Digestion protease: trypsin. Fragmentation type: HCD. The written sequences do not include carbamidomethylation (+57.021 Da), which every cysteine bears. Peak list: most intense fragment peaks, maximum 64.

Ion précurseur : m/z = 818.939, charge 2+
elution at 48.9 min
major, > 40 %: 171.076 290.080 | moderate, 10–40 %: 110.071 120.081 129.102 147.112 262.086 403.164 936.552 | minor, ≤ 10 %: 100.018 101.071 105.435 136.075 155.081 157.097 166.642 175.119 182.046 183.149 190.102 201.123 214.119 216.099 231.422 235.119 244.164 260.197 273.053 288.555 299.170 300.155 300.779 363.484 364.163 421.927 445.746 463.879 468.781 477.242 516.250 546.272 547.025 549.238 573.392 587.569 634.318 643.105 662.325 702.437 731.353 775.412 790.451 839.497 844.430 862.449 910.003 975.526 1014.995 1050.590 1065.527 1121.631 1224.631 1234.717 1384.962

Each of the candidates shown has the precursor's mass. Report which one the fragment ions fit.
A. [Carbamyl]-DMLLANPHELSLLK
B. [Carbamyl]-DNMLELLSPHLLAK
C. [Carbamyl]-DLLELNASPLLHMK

A. Match counts for b and y ions: 13 for A, 1 for B and 1 for C.

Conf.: almost certain
Peak identities:
| m/z | ion |
|---|---|
| 110.07 | imm(H) |
| 129.10 | y1-H2O |
| 147.11 | y1 |
| 201.12 | int(LS) |
| 235.12 | int(PH) |
| 260.20 | y2 |
| 262.09 | a2 |
| 290.08 | b2 |
| 299.17 | int(LAN) |
| 364.16 | int(PHE) |
| 403.16 | b3 |
| 468.78 | y8++ |
| 477.24 | int(PHEL) |
| 516.25 | b4 |
| 573.39 | y5 |
| 702.44 | y6 |
| 839.50 | y7 |
| 936.55 | y8 |
| 1050.59 | y9 |
| 1121.63 | y10 |
| 1234.72 | y11 |